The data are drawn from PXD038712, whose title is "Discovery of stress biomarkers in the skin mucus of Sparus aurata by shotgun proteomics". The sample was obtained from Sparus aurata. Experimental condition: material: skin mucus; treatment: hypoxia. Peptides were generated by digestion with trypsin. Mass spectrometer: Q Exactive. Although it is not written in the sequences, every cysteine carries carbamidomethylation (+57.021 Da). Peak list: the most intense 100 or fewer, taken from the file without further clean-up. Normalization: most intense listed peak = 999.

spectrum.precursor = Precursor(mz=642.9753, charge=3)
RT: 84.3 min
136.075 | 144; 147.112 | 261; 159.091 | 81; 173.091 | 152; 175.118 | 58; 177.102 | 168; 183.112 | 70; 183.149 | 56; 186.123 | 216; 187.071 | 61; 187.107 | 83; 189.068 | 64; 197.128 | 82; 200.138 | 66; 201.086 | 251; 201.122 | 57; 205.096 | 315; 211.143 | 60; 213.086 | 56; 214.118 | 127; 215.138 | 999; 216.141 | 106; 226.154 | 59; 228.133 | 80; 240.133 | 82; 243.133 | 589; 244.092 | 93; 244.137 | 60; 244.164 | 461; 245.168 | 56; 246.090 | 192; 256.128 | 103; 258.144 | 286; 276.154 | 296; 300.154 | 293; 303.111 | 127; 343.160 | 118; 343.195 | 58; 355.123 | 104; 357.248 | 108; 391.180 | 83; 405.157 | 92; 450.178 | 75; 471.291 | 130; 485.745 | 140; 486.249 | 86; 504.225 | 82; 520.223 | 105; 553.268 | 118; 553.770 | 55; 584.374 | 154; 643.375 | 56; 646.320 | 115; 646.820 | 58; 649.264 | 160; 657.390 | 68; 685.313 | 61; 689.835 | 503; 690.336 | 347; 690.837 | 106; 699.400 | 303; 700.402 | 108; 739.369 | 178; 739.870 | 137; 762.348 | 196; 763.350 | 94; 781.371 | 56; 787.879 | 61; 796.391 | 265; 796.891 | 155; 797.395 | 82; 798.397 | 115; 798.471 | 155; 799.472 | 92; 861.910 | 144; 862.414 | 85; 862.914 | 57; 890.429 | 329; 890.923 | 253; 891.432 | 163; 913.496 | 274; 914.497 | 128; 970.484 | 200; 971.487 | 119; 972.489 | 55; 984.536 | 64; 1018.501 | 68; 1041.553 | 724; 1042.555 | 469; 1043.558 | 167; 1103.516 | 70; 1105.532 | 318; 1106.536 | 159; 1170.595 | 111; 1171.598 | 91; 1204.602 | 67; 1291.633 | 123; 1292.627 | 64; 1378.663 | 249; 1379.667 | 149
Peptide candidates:
- FGMNVSSVSQKIEEDEK (almost certain)
Formula: C81H131N21O31S | Monoisotopic mass: 1925.9041 Da | Error: +0.0 ppm | Cleavages seen: 15 of 16 | Protein: SAP domain containing ribonucleoprotein (sarnp, A0A671UZD7) | Species: Sparus aurata | Order taken from the database: Q10-K11
Interpreted peaks: 147.11 (y1), 177.10 (a2), 205.10 (b2), 258.14 (y2-H2O), 276.15 (y2), 303.11 (int(GMN)), 391.18 (y3), 450.18 (b4), 520.22 (y4), 553.27 (y9 2+), 553.77 (y9 2+ M+1), 646.32 (y11 2+), 646.82 (y11 2+ M+1), 649.26 (y5), 689.84 (y12 2+), 690.34 (y12 2+ M+1), 690.84 (y12 2+ M+2), 739.37 (y13 2+), 739.87 (y13 2+ M+1), 762.35 (y6), 763.35 (y6 M+1), 787.88 (y14-NH3 2+), 796.39 (y14 2+), 796.89 (y14 2+ M+1), 797.40 (y14 2+ M+2), 861.91 (y15 2+), 862.41 (y15 2+ M+1), 862.91 (y15 2+ M+2), 890.43 (y16 2+), 890.92 (y16 2+ M+1), 891.43 (y16 2+ M+2), 1018.50 (y8), 1105.53 (y9), 1106.54 (y9 M+1), 1204.60 (y10), 1291.63 (y11), 1292.63 (y11 M+1), 1378.66 (y12), 1379.67 (y12 M+1)
Probable second peptide in the scan: LEGADVDINLPK (2+, m/z 642.35): 243.13 (b2), 244.16 (y2), 300.15 (b3), 357.25 (y3), 471.29 (y4), 584.37 (y5), 699.40 (y6), 798.47 (y7), 913.50 (y8), 984.54 (y9), 1041.55 (y10), 1170.60 (y11)